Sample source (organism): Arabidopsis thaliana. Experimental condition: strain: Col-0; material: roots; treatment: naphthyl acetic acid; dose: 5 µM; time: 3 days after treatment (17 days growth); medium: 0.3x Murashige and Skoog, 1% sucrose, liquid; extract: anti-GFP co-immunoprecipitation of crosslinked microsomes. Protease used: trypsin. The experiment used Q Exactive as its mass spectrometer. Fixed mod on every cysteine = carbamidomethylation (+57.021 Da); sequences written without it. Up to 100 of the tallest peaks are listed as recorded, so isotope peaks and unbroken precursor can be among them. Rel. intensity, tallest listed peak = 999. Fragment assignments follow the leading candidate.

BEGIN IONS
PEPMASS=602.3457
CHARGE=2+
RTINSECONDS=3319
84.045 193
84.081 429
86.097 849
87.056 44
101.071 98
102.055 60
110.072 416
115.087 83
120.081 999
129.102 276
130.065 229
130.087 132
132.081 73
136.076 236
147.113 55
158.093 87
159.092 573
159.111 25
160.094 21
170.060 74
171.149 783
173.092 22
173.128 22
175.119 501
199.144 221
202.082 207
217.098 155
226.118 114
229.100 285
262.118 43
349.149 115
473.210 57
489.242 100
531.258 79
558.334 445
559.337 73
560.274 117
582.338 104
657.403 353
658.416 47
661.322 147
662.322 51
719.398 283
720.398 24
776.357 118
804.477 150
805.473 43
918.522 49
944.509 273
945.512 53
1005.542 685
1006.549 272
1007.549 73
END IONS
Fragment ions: y1 +R = 175.119, y5 = 558.334, y6 +V = 657.403, y7 +F = 804.477, y8 +N = 918.522, y9 +S = 1005.542, b2 +VV = 199.144, y1-NH3 = 158.093, a2 = 171.149, int(SN) = 202.082, int(NF) = 262.118, int(SNF) = 349.149, immonium Q-NH3 = 84.045, immonium L/I = 86.097, immonium N = 87.056, immonium Q = 101.071, immonium F = 120.081, y5 isotope = 559.337, y7 isotope = 805.473, y9 isotope = 1006.549, y9 2nd isotope = 1007.549
What it could be:
* VVSNFVAQALR, confident, 99%
PTMs: none
Monoisotopic mass: 1202.6772 Da
Precursor error: -0.3 ppm
Share of listed intensity explained: 57%
Bonds covered: 6 of 10
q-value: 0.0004
Residues the ladder does not order: A7-L10